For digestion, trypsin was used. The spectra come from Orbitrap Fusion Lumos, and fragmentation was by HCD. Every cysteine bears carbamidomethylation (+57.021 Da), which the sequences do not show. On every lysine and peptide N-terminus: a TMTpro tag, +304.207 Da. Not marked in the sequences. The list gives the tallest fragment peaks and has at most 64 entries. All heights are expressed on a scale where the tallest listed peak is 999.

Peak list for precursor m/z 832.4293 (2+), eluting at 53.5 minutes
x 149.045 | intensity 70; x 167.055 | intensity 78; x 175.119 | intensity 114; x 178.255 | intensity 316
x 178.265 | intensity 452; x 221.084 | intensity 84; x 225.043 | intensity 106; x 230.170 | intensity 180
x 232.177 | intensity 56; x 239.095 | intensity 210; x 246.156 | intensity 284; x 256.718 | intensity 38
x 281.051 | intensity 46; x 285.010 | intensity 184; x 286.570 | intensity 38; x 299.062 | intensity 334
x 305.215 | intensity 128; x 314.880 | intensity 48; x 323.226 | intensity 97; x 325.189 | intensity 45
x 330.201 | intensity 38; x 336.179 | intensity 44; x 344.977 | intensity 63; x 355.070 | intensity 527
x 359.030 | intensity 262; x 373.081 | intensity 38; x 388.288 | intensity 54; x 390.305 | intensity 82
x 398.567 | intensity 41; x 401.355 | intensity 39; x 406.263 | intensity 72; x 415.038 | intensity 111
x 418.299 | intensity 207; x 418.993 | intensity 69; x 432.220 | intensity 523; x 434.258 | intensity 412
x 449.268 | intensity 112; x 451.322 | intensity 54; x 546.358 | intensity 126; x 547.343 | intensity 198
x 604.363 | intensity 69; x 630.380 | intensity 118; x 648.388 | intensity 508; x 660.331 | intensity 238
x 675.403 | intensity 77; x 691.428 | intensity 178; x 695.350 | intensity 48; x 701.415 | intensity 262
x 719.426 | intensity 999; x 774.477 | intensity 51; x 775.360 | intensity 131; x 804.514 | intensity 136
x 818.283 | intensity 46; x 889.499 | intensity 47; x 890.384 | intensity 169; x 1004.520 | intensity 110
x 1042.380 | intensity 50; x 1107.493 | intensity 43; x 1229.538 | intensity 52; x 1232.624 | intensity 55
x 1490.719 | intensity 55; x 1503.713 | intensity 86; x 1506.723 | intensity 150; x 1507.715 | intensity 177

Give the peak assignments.
175.119 = y1, 246.156 = y2, 432.220 = y4, 660.331 = y6, 775.360 = y7, 890.384 = y8, 418.299 = b1, 546.358 = b2, 774.477 = b4, 889.499 = b5, 1004.520 = b6, 1232.624 = b8, 1229.538 = y11-17, 390.305 = a1, 305.215 = tag ion

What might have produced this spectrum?
LQLDDDIDGEAR
Assignment confidence: secure, 99%

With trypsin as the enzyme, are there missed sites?
Count: 0.

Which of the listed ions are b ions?
b1, b2, b4, b5, b6 and b8.